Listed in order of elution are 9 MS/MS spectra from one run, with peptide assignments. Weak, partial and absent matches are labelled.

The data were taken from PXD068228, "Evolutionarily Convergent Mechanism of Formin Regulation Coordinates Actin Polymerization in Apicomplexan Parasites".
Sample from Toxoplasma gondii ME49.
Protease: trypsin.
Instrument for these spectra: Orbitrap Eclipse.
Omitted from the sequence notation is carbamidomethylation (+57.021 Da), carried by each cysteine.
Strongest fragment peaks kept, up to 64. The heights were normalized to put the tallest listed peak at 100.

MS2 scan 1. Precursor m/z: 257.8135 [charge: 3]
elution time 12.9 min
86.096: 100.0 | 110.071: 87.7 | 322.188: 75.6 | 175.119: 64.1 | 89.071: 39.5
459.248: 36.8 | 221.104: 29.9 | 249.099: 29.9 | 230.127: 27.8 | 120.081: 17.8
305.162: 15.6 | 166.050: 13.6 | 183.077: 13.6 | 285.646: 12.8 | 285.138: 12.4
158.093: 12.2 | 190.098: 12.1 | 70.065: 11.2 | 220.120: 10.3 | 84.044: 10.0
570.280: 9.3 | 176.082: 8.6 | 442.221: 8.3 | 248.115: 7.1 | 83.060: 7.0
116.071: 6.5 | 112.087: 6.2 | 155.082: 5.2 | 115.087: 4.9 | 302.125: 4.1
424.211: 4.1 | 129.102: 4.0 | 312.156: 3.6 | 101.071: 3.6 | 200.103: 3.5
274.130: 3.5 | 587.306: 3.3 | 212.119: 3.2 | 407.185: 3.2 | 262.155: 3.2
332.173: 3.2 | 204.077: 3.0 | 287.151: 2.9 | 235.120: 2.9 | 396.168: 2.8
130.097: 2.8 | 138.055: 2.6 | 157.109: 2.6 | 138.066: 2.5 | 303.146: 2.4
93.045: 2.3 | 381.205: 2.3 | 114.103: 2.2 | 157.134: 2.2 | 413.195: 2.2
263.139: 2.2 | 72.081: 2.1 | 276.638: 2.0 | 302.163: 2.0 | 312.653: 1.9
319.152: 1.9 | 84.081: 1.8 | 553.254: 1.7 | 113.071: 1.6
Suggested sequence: no reliable match

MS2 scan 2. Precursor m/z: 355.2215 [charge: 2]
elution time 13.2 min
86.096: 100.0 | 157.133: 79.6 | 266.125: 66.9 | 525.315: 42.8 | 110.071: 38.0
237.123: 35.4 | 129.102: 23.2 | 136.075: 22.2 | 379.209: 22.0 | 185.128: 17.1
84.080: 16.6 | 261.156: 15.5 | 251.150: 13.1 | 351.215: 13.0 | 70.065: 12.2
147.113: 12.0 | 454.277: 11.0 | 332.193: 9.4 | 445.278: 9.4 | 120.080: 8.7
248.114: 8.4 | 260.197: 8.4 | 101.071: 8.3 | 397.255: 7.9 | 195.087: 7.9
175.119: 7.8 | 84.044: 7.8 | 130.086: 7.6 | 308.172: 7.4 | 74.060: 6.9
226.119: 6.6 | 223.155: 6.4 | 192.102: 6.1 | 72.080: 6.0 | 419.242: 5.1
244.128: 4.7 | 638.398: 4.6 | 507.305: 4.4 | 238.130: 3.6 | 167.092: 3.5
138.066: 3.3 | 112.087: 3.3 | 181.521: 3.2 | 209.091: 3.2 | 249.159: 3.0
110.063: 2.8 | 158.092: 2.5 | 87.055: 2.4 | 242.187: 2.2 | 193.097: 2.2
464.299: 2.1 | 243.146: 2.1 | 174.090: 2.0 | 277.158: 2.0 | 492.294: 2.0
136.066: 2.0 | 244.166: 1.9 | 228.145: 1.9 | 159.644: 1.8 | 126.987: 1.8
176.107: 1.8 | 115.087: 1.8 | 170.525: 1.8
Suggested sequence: ALAGHLK - 95%
Chemical formula: C32H56N10O8 | From protein: Leucine rich repeat-containing protein (TGME49_294930, A0A125YW80) | Protein's organism: Toxoplasma gondii | Stretches of unproven order: none
Assignments:
mz,ion
84.080,K-NH3 immonium
86.096,L/I immonium
110.071,H immonium
129.102,y1-H2O
130.086,y1-NH3
147.113,y1
157.133,a2
167.092,int(GH-CO)
185.128,b2
195.087,int(GH)
223.155,int(HL-CO)
242.187,y2-H2O
251.150,int(HL)
260.197,y2
266.125,int(AGH)
308.172,int(GHL)
379.209,int(LAGH)
397.255,y3
454.277,y4
525.315,y5
638.398,y6

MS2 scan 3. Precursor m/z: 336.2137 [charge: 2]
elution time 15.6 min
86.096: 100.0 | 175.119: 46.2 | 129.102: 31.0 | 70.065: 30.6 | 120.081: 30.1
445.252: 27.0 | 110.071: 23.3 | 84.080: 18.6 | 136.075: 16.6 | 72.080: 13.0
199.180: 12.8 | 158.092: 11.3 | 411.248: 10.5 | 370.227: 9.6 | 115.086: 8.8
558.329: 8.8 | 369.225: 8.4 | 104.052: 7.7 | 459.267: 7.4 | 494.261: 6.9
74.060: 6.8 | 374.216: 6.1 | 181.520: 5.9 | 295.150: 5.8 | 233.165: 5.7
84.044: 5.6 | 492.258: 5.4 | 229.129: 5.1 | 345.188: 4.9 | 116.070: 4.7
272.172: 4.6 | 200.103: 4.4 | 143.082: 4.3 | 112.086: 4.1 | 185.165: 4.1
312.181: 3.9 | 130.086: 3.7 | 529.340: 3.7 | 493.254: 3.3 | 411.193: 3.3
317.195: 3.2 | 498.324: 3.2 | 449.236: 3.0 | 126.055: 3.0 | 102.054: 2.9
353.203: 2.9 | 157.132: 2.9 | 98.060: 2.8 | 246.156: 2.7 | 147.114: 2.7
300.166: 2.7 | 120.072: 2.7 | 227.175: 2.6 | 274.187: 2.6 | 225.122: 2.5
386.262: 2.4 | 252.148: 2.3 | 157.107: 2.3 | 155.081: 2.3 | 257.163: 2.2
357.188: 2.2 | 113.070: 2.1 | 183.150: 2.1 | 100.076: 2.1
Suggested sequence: LLAGAAR - 95%
Chemical formula: C29H54N10O8 | From protein: PHD-finger domain-containing protein (TGME49_234900, S8EZZ6) | Protein's organism: Toxoplasma gondii | Stretches of unproven order: none
Assignments:
mz,ion
86.096,L/I immonium
112.086,R-NH3 immonium
157.107,y1-H2O
158.092,y1-NH3
175.119,y1
199.180,a2
200.103,int(AGA)
227.175,b2
229.129,y2-NH3
246.156,y2
300.166,y3-NH3
317.195,y3
357.188,y4-NH3
374.216,y4
445.252,y5
558.329,y6

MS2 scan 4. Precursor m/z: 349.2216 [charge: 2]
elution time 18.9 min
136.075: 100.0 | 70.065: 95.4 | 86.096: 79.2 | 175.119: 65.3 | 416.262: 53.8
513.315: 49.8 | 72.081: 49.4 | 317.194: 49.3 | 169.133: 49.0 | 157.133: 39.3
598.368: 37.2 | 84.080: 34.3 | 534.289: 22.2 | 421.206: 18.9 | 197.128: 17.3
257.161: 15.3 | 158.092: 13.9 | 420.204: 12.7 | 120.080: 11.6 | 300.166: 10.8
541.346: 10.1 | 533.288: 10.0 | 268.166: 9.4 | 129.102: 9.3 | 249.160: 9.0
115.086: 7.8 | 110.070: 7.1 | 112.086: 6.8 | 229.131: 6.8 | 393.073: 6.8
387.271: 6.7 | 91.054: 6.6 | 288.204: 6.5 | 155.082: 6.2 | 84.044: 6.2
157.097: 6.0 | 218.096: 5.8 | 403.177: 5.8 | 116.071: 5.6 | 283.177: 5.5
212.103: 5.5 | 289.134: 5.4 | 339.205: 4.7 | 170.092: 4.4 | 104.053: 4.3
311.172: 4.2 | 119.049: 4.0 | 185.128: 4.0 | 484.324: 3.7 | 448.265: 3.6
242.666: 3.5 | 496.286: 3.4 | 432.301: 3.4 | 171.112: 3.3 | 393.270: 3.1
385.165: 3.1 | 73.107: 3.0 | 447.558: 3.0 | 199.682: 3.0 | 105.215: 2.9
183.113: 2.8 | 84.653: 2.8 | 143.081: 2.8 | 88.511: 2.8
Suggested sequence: VGGPVLR - 90%
Chemical formula: C31H56N10O8 | Stretches of unproven order: none
Assignments:
mz,ion
70.065,P immonium
72.081,V immonium
86.096,L/I immonium
112.086,R-NH3 immonium
129.102,a2
157.097,b2
158.092,y1-NH3
175.119,y1
212.103,int(GGP)
242.666,y4++
283.177,a4
288.204,y2
311.172,b4
387.271,y3
484.324,y4
541.346,y5
598.368,y6

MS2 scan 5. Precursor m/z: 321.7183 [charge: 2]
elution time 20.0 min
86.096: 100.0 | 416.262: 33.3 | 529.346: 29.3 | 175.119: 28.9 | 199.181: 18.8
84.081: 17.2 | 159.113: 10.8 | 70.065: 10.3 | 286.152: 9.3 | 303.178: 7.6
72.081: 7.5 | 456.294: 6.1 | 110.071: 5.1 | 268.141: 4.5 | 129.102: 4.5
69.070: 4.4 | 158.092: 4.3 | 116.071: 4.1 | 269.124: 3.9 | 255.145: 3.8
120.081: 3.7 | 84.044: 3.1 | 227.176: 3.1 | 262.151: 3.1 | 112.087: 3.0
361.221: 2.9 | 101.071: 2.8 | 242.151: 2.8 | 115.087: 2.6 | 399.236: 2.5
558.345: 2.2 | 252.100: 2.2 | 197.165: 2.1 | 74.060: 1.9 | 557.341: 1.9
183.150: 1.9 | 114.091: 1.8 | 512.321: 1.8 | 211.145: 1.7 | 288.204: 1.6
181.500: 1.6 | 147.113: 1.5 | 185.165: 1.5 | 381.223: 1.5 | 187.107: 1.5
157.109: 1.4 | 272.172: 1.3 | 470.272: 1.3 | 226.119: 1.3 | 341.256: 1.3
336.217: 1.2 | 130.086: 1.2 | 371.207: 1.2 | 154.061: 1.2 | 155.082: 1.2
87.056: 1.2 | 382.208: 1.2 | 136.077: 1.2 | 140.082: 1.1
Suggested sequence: unassigned

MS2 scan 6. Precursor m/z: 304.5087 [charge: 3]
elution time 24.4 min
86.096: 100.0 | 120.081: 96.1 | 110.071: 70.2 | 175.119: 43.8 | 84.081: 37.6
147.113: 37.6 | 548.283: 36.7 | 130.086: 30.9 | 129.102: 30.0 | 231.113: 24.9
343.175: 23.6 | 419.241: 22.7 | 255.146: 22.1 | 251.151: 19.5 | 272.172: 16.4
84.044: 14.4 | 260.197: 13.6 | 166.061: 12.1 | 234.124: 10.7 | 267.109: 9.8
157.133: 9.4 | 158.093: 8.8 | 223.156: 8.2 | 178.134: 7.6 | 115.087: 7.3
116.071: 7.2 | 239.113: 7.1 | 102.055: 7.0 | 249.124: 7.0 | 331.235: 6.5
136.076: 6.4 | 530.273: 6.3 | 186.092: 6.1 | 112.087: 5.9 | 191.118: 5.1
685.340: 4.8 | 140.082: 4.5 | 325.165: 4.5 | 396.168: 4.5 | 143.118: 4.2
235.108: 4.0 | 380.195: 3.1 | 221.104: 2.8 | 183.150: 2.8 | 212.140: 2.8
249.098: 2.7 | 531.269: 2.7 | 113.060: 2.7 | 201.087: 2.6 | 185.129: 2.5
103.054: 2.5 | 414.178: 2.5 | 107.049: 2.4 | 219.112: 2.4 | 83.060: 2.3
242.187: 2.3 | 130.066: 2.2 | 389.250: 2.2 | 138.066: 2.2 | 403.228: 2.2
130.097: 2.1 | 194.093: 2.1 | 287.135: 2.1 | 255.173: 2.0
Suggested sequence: ILHEFPR - 95%
Chemical formula: C43H66N12O10 | From protein: Small ribosomal subunit protein mS29 (TGME49_310118, S8GCU6) | Protein's organism: Toxoplasma gondii | Stretches of unproven order: none
Assignments:
mz,ion
84.044,E-H2O immonium
86.096,L/I immonium
102.055,E immonium
110.071,H immonium
112.087,R-NH3 immonium
120.081,F immonium
158.093,y1-NH3
175.119,y1
223.156,int(LH-CO)
239.113,int(HE-CO)
249.098,int(HE-H2O)
251.151,int(LH)
255.146,y2-NH3
267.109,int(HE)
272.172,y2
343.175,y5++
380.195,int(LHE)
396.168,int(HEF-H2O)
414.178,int(HEF)
419.241,y3
530.273,y4-H2O
548.283,y4
685.340,y5

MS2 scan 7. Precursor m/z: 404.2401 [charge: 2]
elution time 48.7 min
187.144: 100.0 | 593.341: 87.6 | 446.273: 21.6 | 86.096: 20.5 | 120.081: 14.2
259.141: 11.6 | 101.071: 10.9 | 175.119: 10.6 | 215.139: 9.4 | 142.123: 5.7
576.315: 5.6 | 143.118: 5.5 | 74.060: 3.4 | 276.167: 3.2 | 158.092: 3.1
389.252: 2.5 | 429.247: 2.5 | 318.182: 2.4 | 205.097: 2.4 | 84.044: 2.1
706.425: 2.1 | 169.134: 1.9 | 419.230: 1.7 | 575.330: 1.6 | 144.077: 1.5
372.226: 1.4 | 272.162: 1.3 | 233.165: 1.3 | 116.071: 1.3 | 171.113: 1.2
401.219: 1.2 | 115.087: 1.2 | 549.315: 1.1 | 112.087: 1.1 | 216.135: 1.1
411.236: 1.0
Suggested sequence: TIFGITR - 98%
Chemical formula: C37H62N10O10 | From protein: Uncharacterized protein (TGME49_308860, A0A125YYN9) | Protein's organism: Toxoplasma gondii | Stretches of unproven order: none
Assignments:
mz,ion
74.060,a1
86.096,L/I immonium
112.087,R-NH3 immonium
120.081,F immonium
143.118,int(GI-CO)
158.092,y1-NH3
171.113,int(GI)
175.119,y1
187.144,a2
205.097,int(FG)
215.139,b2
259.141,y2-NH3
272.162,int(GIT)
276.167,y2
318.182,int(IFG)
372.226,y3-NH3
389.252,y3
401.219,b4-H2O
419.230,b4
429.247,y4-NH3
446.273,y4
575.330,y5-H2O
576.315,y5-NH3
593.341,y5
706.425,y6

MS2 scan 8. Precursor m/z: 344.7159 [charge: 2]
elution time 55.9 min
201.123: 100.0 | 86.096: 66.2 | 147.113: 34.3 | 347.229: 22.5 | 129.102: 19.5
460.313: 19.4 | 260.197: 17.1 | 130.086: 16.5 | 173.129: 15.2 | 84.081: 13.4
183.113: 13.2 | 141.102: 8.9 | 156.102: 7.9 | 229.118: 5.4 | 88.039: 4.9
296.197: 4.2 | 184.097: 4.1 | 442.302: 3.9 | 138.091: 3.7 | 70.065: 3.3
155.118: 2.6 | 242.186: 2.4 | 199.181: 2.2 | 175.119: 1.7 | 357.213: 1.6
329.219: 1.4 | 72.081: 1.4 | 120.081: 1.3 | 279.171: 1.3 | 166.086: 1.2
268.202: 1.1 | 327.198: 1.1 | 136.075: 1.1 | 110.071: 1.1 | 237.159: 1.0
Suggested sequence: unknown

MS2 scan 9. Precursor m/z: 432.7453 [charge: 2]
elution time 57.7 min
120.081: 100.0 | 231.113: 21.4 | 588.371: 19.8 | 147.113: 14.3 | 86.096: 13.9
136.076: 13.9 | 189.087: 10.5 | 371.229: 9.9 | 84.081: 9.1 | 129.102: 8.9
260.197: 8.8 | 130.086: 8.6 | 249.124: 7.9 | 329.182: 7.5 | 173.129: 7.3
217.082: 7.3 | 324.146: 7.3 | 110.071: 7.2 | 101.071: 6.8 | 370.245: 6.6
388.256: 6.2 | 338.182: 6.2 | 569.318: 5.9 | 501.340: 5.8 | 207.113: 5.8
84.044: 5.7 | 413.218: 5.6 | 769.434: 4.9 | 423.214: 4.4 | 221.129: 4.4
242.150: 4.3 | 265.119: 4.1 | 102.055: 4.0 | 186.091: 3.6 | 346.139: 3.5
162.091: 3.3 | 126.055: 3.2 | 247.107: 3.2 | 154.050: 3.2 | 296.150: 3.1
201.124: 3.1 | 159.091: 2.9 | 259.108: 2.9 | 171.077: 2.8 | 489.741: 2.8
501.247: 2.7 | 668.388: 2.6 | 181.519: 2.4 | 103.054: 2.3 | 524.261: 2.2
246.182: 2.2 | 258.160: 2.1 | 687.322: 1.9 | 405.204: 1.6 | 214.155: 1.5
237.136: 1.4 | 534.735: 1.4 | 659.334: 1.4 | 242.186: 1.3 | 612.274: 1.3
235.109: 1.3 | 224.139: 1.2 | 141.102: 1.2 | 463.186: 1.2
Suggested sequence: EFSLQLK - 90%
Chemical formula: C40H65N9O12 | From protein: Histone deacetylase (HDAC3, A0A125YPH4) | Protein's organism: Toxoplasma gondii | Stretches of unproven order: E1-F2
Assignments:
mz,ion
84.044,E-H2O immonium
84.081,K-NH3 immonium
86.096,L/I immonium
101.071,Q immonium
102.055,a1
120.081,F immonium
129.102,y1-H2O
130.086,y1-NH3
147.113,y1
173.129,int(SL-CO)
201.124,int(SL)
207.113,int(FS-CO)
214.155,int(LQ-CO)
235.109,int(FS)
242.150,int(LQ)
242.186,y2-H2O
249.124,a2
259.108,b2-H2O
260.197,y2
329.182,int(SLQ)
346.139,b3-H2O
370.245,y3-H2O
371.229,y3-NH3
388.256,y3
501.340,y4
588.371,y5